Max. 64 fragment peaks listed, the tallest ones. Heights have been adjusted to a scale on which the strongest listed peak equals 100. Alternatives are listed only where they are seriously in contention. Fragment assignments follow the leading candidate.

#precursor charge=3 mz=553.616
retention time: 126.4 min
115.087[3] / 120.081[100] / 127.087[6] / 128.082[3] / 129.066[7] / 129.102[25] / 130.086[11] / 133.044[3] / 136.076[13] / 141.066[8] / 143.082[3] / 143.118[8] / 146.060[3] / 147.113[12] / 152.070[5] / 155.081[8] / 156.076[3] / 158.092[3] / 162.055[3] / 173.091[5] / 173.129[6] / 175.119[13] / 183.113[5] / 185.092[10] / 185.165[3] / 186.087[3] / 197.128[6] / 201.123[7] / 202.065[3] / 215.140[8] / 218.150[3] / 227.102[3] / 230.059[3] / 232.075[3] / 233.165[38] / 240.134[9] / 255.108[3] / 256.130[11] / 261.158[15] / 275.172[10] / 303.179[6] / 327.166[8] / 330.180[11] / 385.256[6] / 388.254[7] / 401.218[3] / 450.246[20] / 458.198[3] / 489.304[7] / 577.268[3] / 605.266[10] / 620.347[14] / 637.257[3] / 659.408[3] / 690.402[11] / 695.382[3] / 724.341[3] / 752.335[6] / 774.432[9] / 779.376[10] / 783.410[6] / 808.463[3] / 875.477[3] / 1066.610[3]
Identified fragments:
- Imm-F, 120.081
- y4, 450.246
- y6, 620.347
- Imm-Y, 136.076
- y1, 175.119
- b7, 779.376
- y3, 303.179
- y7, 783.410
- y1-NH3, 158.092
Call: KFYGPEGPYGIFAGR - strong, 90%
Share of listed intensity explained: 33%
Residues whose order the peaks leave open: K1-G7, G10-I11, A13-G14

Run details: Species: Taeniopygia guttata. Experimental condition: run type: fraction series; extract: RIPA buffer protein extract, SDS-PAGE in-gel tryptic digest. Proteolytic enzyme: trypsin. The instrument in this experiment was Q Exactive; ions were fragmented by HCD.